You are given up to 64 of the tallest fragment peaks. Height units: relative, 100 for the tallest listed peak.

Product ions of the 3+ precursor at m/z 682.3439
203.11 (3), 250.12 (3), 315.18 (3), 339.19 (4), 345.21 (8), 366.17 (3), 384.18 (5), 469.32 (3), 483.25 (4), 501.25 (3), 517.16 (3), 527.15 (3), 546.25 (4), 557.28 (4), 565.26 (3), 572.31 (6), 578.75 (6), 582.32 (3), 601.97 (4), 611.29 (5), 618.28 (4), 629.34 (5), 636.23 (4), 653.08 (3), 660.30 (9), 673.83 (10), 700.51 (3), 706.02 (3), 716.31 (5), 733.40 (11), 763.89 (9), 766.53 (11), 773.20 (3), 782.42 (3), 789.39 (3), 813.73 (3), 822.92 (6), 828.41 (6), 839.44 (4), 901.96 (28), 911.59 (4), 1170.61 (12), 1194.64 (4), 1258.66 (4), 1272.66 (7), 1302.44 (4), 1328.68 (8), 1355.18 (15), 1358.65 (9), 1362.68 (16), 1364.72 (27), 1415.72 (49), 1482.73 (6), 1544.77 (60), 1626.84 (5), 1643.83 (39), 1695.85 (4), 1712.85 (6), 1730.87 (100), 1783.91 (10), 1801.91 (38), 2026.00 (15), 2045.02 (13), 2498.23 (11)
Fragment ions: 345.21 [y3], 1170.61 [y11], 629.34 [y12++], 1328.68 [y13], 1415.72 [y14], 1544.77 [y15], 1643.83 [y16], 1730.87 [y17], 1801.91 [y18], 763.89 [y15-H2O++], 1626.84 [y16-NH3], 1712.85 [y17-H2O], 1783.91 [y18-H2O], 384.18 [b5-H2O], 483.25 [b6-H2O], 2045.02 [precursor]
Call: SGVASVESASGEAFHVGKTPK
Probability: 80%
Neutral mass: 2044.010 Da

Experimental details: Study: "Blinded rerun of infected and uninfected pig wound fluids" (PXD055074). In terms of species, the sample is from Sus scrofa domesticus. Sample details: material: wound fluid from dressing; time: 24 hours post infection (day 1); extract: endogenous peptides (30 kDa filtrate). Enzyme used for proteolysis: trypsin. Instrument used: timsTOF HT.